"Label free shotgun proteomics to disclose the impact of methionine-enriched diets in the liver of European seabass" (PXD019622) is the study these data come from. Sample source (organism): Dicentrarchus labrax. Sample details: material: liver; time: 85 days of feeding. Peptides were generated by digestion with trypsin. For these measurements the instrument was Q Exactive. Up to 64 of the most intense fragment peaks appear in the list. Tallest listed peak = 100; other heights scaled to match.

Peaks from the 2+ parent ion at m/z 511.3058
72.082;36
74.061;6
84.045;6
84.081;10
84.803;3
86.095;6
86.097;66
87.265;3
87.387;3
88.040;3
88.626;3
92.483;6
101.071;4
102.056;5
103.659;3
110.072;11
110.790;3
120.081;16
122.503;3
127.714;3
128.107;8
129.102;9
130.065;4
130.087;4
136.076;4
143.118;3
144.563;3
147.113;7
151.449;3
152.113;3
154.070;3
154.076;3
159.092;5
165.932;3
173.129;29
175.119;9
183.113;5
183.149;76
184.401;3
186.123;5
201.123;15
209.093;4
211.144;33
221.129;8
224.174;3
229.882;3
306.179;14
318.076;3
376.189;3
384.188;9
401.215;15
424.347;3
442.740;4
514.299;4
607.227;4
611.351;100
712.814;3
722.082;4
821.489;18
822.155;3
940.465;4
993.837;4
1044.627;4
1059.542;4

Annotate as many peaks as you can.
175.119 y1 +R, 401.215 y3 +PE, 514.299 y4 +L, 611.351 y5 +P, 306.179 y5²⁺, 821.489 y7 +PI, 201.123 b2 +VT, 384.188 y3-NH3, 183.113 b2-H2O, 173.129 a2, 183.149 internal PI-CO, 211.144 internal PI, 72.082 immonium V, 74.061 immonium T, 84.045 immonium E-H2O, 86.097 immonium L/I, 102.056 immonium E

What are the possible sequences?
VTPIPLPER
Probability: 0.99

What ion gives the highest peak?
m/z: 611.351 | Ion: y5 | Description: the last 5 residues (PLPER), charge 1+